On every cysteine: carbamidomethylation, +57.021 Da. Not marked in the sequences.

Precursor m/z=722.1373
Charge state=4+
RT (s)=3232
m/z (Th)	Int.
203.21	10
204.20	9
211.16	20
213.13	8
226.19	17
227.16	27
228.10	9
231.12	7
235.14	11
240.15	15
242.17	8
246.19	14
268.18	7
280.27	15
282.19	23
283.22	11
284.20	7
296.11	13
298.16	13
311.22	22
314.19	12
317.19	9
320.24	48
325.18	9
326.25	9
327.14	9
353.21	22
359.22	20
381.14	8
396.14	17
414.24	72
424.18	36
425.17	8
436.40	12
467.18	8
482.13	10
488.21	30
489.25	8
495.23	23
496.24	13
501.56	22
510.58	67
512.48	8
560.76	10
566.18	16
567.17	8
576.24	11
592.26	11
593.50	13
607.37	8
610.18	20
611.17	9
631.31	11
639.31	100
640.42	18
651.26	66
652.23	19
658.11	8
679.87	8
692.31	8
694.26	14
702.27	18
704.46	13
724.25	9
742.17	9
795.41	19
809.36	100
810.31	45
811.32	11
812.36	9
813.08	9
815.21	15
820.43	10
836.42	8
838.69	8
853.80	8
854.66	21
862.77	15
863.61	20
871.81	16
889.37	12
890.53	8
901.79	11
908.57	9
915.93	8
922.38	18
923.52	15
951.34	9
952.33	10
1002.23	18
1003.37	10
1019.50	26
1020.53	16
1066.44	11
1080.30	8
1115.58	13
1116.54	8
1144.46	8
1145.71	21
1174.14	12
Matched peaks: 246.19 is y2 +AR; 359.22 is y3 +L; 488.21 is y4 +E; 651.26 is y5 +Y; 809.36 is y7 +SA; 922.38 is y8 +L; 1019.50 is y9 +P; 510.58 is y9²⁺; 240.15 is b3 +AAP; 311.22 is b4 +A; 424.18 is b5 +L; 495.23 is b6 +A; 566.18 is b7 +A; 1144.46 is b12; 425.17 is b5 isotope; 489.25 is y4 isotope; 567.17 is b7 isotope; 652.23 is y5 isotope; 810.31 is y7 isotope; 1020.53 is y9 isotope
Interpretation: AAPALAAGCTFIIKPAPDTPLSAYELAR (99%)
Modified residues: only the fixed ones | Intensity explained: 33% | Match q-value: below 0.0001 | Protein: Succinate-semialdehyde dehydrogenase [NADP(+)] (gabD, P94428) | Location: 144-171 | Precursor neutral mass: 2884.520 Da

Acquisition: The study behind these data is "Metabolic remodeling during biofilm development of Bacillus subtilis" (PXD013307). Biological source: Bacillus subtilis subsp. subtilis NCIB 3610 = ATCC 6051 = DSM 10. Experimental condition: strain: NCIB 3610; material: pellicle biofilm cells; time: 28 h. Cleaved with trypsin. The method of fragmentation was HCD. Fragment m/z values are accurate only to about 0.5.